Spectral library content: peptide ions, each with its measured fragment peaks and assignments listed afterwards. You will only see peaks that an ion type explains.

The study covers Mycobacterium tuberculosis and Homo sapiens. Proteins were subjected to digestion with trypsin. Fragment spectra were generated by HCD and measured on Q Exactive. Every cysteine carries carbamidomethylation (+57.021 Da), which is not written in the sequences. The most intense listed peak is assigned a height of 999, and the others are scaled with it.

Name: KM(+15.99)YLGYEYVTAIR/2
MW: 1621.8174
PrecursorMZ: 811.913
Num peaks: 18
102.055 150 Imm-E
136.075 621 Imm-Y
158.092 73 y1-NH3
175.118 622 y1
212.137 290 b2-CH4SO
276.135 85 b2
460.290 174 y4
488.285 62 b4-CH4SO
545.309 410 b5-CH4SO
559.354 61 y5
722.417 152 y6
779.911 311 precursor-CH4SO++
851.453 195 y7
1014.511 86 y8
1071.540 999 y9
1184.626 470 y10
1347.687 499 y11
1430.722 291 y12-CH4SO
Reliability: confident, 99%

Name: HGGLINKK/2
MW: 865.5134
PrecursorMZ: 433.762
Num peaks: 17
110.071 999 Imm-H
129.102 647 y1-H2O
130.086 292 y1-NH3
147.112 328 y1
167.092 36 a2
195.087 180 b2
228.133 30 internal-GGL
234.098 30 b3-H2O
252.109 93 b3
275.207 40 y2
337.196 97 a4
365.191 276 b4
389.252 34 y3
450.280 45 a5
478.273 48 b5
592.318 86 b6
729.454 38 y7
Reliability: confident, 99%

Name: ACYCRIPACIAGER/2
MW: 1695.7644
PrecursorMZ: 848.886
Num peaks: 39
112.087 63 Imm-R-NH3
133.043 147 Imm-C(cam)
136.075 375 Imm-Y
157.108 38 y1-H2O
158.092 134 y1-NH3
175.118 598 y1
232.075 330 b2
296.104 70 internal-CY-CO
324.101 49 internal-CY
329.126 69 internal-PAC
344.156 62 y3-NH3
361.183 36 y3
395.135 67 b3
432.217 71 y4
528.273 36 y5-NH3
545.297 51 y5
576.739 119 b9++
683.271 46 a5
694.243 69 b5-NH3
705.330 66 y6
711.269 283 b5
733.352 68 y12++
776.361 61 y7
796.360 58 a6
824.354 60 b6
839.884 55 precursor-H2O++
840.378 167 precursor-NH3++
856.400 49 y8-NH3
873.422 999 y8
986.506 253 y9
992.448 64 b8
1152.457 114 b9
1237.562 180 a10
1265.553 50 b10
1285.601 67 y11-NH3
1308.593 63 a11
1336.579 47 b11
1448.655 69 y12-NH3
1522.650 68 b13
Reliability: confident, 99%